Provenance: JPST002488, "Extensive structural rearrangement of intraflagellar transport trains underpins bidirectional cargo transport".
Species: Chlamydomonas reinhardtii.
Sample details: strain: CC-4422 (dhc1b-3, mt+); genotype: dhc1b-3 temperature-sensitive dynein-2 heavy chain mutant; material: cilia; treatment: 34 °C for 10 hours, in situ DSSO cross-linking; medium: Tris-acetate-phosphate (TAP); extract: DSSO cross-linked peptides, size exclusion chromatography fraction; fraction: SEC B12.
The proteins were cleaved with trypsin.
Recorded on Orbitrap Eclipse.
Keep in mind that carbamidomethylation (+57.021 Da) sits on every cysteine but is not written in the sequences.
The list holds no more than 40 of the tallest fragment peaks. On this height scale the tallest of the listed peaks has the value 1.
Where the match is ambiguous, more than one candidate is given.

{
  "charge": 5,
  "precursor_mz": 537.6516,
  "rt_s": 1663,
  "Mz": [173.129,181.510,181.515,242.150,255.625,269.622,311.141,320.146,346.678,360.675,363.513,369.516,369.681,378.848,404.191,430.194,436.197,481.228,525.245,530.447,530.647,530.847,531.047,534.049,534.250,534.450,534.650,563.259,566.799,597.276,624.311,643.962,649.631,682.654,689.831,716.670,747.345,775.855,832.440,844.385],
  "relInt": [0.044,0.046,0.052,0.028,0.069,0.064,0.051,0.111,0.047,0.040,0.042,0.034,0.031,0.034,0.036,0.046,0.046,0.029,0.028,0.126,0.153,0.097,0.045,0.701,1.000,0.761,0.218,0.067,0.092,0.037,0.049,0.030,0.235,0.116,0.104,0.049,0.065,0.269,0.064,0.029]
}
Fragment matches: 566.799 -> y9 2+; 624.311 -> y10 2+; 689.831 -> y11 2+; 747.345 -> y12 2+; 775.855 -> y13 2+; 844.385 -> y14 2+; 563.259 -> y14 3+; 649.631 -> y17 3+; 682.654 -> y18 3+; 269.622 -> b4 2+; 320.146 -> b5 2+; 369.681 -> b6 2+; 378.848 -> b10 3+; 436.197 -> b12 3+; 311.141 -> b5-H2O 2+; 360.675 -> b6-H2O 2+; 404.191 -> b7-H2O 2+; 534.049 -> prec-H2O 5+; 534.250 -> prec-NH3 5+; 534.450 -> prec-NH3 5+ iso1; 534.650 -> prec-NH3 5+ iso2
Possible sequences:
1) ERDHTVSATHGDMDQNTRDVIMR - very likely, 90%
Calculated mass: 2683.2191 Da
Explained intensity: 79%
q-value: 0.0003
Species: Chlamydomonas reinhardtii
Measured neutral mass: 2683.222 Da
Order not shown by the fragments: E1-H4, S7-T9, Q15-R23